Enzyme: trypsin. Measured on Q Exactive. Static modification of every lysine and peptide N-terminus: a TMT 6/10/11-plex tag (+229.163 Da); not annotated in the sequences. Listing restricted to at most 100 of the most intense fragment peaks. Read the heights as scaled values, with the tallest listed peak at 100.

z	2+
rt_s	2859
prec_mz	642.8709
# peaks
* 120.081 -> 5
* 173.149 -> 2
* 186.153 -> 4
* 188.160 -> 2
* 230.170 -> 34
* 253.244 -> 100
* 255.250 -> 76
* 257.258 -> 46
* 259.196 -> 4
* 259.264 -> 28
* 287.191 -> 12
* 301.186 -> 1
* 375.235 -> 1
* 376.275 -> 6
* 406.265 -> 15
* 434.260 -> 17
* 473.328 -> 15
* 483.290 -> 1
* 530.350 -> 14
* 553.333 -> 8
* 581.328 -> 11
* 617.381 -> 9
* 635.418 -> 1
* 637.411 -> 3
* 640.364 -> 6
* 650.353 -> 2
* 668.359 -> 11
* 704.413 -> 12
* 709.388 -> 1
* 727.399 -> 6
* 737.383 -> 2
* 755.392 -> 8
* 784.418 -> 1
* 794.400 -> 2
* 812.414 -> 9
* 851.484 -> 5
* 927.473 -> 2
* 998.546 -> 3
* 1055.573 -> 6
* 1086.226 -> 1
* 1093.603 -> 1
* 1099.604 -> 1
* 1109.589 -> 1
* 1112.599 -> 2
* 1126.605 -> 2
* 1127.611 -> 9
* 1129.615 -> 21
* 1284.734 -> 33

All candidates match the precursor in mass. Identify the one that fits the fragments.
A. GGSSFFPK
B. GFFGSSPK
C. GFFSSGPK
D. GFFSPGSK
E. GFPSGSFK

Selected: C, GFFSSGPK. Matched b and y ions by option: 5 for A, 9 for B, 13 for C, 9 for D and 5 for E.

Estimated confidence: very strong
Peaks accounted for: 376.275 y1 | 473.328 y2 | 530.350 y3 | 617.381 y4 | 704.413 y5 | 851.484 y6 | 998.546 y7 | 287.191 b1 | 434.260 b2 | 581.328 b3 | 668.359 b4 | 755.392 b5 | 812.414 b6 | 650.353 b4-H2O | 737.383 b5-H2O | 794.400 b6-H2O | 259.196 a1 | 406.265 a2 | 553.333 a3 | 640.364 a4 | 727.399 a5 | 784.418 a6 | 1284.734 p | 120.081 F immonium | 230.170 intact tag